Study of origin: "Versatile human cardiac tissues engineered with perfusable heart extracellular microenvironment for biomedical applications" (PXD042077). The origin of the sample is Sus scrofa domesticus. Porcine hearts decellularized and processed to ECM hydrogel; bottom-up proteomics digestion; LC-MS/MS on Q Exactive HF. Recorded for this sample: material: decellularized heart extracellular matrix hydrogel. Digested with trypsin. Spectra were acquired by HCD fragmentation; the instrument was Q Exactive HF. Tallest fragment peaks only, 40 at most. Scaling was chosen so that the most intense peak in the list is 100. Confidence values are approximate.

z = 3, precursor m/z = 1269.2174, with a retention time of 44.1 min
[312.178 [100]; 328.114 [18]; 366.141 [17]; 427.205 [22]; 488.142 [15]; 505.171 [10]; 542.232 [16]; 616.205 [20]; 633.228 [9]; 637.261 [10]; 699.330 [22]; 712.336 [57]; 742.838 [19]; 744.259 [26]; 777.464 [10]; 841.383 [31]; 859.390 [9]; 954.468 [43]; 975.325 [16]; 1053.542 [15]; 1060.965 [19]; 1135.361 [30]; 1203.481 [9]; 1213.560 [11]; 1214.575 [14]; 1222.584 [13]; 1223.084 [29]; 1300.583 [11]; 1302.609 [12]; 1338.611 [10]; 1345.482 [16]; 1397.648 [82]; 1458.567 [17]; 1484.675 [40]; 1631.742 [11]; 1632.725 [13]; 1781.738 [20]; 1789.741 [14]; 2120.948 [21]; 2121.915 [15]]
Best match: (cam)-GLPDDC(cam)QQC(cam)AC(cam)PLISSSNNFSPSC(cam)VLEGLDDHR (55%)
Ion assignments: 312.178 is y2, 328.114 is internal-PDD, 427.205 is y3, 488.142 is internal-PDDC(cam), 542.232 is y4, 616.205 is internal-PDDC(cam)Q, 699.330 is y12²⁺, 712.336 is y6, 742.838 is y13²⁺, 744.259 is internal-PDDC(cam)QQ, 841.383 is y7, 954.468 is y8, 1053.542 is y9, 1060.965 is y19²⁺, 1213.560 is y10, 1222.584 is y22²⁺, 1223.084 is y22²⁺ 13C, 1300.583 is y11, 1302.609 is y23²⁺, 1345.482 is b11-NH3, 1397.648 is y12, 1484.675 is y13, 1631.742 is y14, 1789.741 is y31²⁺, 2120.948 is y19